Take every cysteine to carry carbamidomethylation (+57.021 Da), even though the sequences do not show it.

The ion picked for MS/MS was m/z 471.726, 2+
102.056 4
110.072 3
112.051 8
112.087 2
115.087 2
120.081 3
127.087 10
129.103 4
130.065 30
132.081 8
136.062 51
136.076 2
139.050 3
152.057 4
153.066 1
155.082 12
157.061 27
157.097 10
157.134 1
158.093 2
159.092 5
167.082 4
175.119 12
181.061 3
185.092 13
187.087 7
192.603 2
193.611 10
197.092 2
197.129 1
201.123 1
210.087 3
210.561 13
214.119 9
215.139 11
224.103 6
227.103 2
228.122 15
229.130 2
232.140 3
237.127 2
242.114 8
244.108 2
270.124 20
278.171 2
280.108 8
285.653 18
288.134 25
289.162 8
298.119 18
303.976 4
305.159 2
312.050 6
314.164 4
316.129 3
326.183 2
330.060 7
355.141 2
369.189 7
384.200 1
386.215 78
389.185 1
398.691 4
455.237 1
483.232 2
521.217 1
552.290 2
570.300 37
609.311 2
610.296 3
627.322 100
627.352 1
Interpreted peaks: y1 (175.12) | y2 (232.14) | y3 (289.16) | y4 (386.22) | y4^2+ (193.61) | y5^2+ (237.13) | y6 (570.30) | y6^2+ (285.65) | y7 (627.32) | y7^2+ (314.16) | b2 (316.13) | y1-NH3 (158.09) | y4-NH3 (369.19) | y5-H2O (455.24) | y5-H2O^2+ (228.12) | y6-H2O (552.29) | y7-H2O (609.31) | y7-NH3 (610.30) | y7-H2O^2+ (305.16) | y8-NH3^2+ (398.69) | b2-H2O (298.12) | b3-H2O (355.14) | a1 (102.06) | a2 (288.13) | internal GP-CO (127.09) | internal GP (155.08) | internal PS-CO (157.10) | internal PS-H2O (167.08) | internal PS (185.09) | internal GPS-H2O (224.10) | internal GPS (242.11) | internal WG (244.11) | imm. R-NH3 (112.09) | imm. W (159.09)
Top hit: EWGPSPGGR [very high]
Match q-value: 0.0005
Protein match: non-specific serine/threonine protein kinase (Lmtk3, A0A3B2WCD2)
Location: 1029-1037

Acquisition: This sample is of Mus musculus origin. The sample: material: brain hemisphere dissociated cells; genotype: wild type (R6/2 littermate); treatment: UV cross-linked (254 nm); extract: oligo(dT) pull-down of RNA-bound peptides; method: Q Exactive HF, C18 nanoLC, DDA. Digestion: trypsin. Fragmentation was carried out by HCD.